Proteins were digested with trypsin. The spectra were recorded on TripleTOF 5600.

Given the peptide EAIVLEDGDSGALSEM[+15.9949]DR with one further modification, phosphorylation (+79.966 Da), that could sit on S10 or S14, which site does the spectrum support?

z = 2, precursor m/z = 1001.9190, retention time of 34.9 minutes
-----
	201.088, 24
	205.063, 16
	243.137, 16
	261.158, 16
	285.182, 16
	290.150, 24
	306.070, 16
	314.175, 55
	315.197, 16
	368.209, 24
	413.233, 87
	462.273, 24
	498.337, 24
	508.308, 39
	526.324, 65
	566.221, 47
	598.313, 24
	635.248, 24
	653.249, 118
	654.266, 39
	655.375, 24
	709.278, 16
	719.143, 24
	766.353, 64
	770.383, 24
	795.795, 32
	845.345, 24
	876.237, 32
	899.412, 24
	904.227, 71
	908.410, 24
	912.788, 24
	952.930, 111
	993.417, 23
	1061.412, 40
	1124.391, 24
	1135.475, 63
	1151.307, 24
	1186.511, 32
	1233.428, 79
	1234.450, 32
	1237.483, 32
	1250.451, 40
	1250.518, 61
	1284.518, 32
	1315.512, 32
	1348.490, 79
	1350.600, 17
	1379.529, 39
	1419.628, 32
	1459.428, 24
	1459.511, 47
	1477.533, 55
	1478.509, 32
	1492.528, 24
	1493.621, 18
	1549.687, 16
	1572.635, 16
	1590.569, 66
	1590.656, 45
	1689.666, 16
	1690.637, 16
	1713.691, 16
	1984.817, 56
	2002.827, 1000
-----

Modification site S10, peptide EAIVLEDGDS[+79.9663]GALSEM[+15.9949]DR. A modification at S10 accounts for y5 at 653.249, y6 at 766.353 and b12 at 1237.483, whereas one at S14 does not.

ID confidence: high
Peak assignments: 290.150 y2 | 566.221 y4 | 653.249 y5 | 766.353 y6 | 1061.412 y9 | 1233.428 y11 | 1348.490 y12 | 1477.533 y13 | 1590.569 y14 | 795.795 y14 2+ | 1689.666 y15 | 845.345 y15 2+ | 201.088 b2 | 314.175 b3 | 413.233 b4 | 526.324 b5 | 655.375 b6 | 770.383 b7 | 1237.483 b12 | 1350.600 b13 | 1713.691 b16 | 635.248 y5-H2O | 1135.475 y11-H3PO4 | 1250.518 y12-H3PO4 | 1379.529 y13-H3PO4 | 1459.511 y13-H2O | 508.308 b5-H2O | 1419.628 b14-H2O | 952.930 prec-H3PO4 2+ | 993.417 prec-NH3 2+ | 2002.827 prec